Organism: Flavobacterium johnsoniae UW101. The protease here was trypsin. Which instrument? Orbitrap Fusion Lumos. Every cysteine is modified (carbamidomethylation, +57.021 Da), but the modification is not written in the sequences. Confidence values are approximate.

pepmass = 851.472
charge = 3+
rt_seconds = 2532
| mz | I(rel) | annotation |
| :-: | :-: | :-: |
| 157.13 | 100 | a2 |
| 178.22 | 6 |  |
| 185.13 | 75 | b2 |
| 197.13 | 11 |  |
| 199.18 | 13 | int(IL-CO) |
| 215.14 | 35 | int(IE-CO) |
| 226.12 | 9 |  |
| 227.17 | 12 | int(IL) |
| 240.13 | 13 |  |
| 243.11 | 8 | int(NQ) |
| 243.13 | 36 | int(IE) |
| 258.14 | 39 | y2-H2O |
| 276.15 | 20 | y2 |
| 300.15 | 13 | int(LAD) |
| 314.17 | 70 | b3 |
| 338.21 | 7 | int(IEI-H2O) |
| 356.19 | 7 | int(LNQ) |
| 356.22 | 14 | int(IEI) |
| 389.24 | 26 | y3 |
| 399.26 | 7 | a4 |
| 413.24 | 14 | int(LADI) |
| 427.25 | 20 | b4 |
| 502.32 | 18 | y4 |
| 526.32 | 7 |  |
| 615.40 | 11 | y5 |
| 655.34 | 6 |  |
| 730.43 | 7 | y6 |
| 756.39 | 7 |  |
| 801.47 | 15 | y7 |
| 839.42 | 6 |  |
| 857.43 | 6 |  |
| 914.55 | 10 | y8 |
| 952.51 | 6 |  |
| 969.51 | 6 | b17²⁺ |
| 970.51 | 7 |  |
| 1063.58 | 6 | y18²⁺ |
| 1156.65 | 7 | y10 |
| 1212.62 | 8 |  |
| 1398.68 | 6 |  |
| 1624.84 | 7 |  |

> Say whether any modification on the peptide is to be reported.
Nope.

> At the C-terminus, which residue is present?
Lysine, K.

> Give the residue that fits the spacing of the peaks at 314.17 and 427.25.
Observed 113.08, residue mass 113.08, matched to leucine or isoleucine (L/I).

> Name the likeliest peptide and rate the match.
AIEILEENKDKLNQLADILIEK [high]

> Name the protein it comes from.
ATP-dependent zinc metalloprotease FtsH (ftsH, A5FGN4), residues 594 to 615.